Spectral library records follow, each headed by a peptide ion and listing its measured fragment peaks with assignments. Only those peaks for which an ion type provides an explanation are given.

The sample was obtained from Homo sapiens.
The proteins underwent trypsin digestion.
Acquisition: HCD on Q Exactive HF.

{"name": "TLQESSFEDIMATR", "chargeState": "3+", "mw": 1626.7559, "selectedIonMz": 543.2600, "mass": [120.081, 158.092, 173.092, 175.119, 187.144, 197.129, 201.123, 203.085, 207.113, 215.139, 227.066, 229.118, 235.107, 239.626, 240.098, 242.150, 245.077, 249.123, 258.109, 259.140, 276.167, 277.119, 296.168, 304.130, 330.177, 343.197, 345.140, 347.204, 371.193, 392.144, 460.233, 461.217, 472.240, 478.244, 541.263, 591.328, 628.293, 688.339, 706.355, 775.359, 817.386, 835.397, 1037.438], "h": [67, 4, 4, 20, 26, 3, 14, 2, 6, 9, 7, 3, 3, 2, 5, 8, 4, 3, 13, 6, 10, 6, 2, 3, 5, 7, 4, 48, 3, 7, 4, 4, 8, 100, 3, 24, 7, 2, 40, 4, 5, 16, 5], "ann": ["immonium F", "y1-NH3", "internal AT", "y1", "a2", "b2-H2O", "internal DI-CO", "internal MA", "internal SF-CO", "b2", "internal ED-H2O", "internal DI", "internal SF", "y4++", "internal QE-H2O", "internal LQ", "internal ED", "internal FE-CO", "internal QE", "y2-NH3", "y2", "internal FE", "y5++", "internal MAT", "y3-NH3", "b3", "internal QES", "y3", "internal LQE", "internal FED", "y4-H2O", "y4-NH3", "b4", "y4", "b5-H2O", "y5", "b6-H2O", "y6-H2O", "y6", "b7-H2O", "y7-H2O", "y7", "b9"]}
How sure: confident

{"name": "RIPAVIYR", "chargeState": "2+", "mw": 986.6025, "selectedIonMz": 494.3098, "mass": [136.076, 157.108, 158.092, 175.119, 242.197, 270.192, 321.156, 338.182, 359.716, 485.795, 537.350, 622.439, 650.434, 718.424, 785.502, 813.495, 831.510], "h": [100, 15, 12, 61, 6, 6, 23, 7, 6, 21, 13, 6, 17, 32, 6, 8, 13], "ann": ["immonium Y", "y1-H2O", "y1-NH3", "y1", "a2", "b2", "y2-NH3", "y2", "y6++", "prec-NH3++", "b5", "a6", "b6", "y6", "a7", "b7", "y7"]}
How sure: confident

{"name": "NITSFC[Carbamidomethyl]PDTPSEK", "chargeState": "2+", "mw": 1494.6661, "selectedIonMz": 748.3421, "mass": [120.081, 129.102, 130.086, 133.043, 147.113, 171.076, 189.087, 200.139, 211.107, 213.086, 228.134, 258.145, 286.139, 296.123, 308.106, 311.172, 312.155, 314.134, 318.145, 329.182, 336.155, 363.187, 395.139, 398.204, 442.229, 460.240, 467.202, 474.165, 496.184, 543.276, 545.271, 561.288, 627.261, 755.355, 773.367, 915.384, 916.371, 933.398, 1080.465, 1149.481, 1167.499, 1250.535, 1268.547], "h": [25, 14, 5, 7, 12, 4, 3, 100, 3, 2, 42, 3, 2, 2, 4, 5, 4, 7, 8, 10, 3, 3, 3, 7, 5, 40, 2, 3, 3, 3, 4, 25, 2, 4, 52, 2, 4, 25, 14, 3, 19, 2, 36], "ann": ["immonium F", "y1-H2O", "y1-NH3", "immonium C(cam)", "y1", "internal TS-H2O", "internal TS", "a2", "b2-NH3", "internal PD", "b2", "y2-H2O", "internal TPS", "internal PDT-H2O", "internal FC[Carbamidomethyl]", "b3-H2O", "b3-NH3", "internal PDT", "internal TSF-H2O", "b3", "internal TSF", "y3", "internal SFC[Carbamidomethyl]", "b4-H2O", "y4-H2O", "y4", "y8++", "internal C[Carbamidomethyl]PDT", "internal TSFC[Carbamidomethyl]", "y5-H2O", "b5-H2O", "y5", "internal PDTPSE", "y7-H2O", "y7", "y8-H2O", "y8-NH3", "y8", "y9", "y10-H2O", "y10", "y11-H2O", "y11"]}
How sure: confident

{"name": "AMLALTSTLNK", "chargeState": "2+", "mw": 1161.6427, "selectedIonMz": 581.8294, "mass": [129.102, 130.086, 147.113, 175.090, 203.085, 261.156, 316.169, 374.240, 387.207, 475.288, 562.320, 663.368, 776.452, 847.488, 960.571], "h": [66, 12, 25, 87, 100, 26, 53, 14, 19, 14, 31, 56, 55, 67, 38], "ann": ["y1-H2O", "y1-NH3", "y1", "a2", "b2", "y2", "b3", "y3", "b4", "y4", "y5", "y6", "y7", "y8", "y9"]}
How sure: confident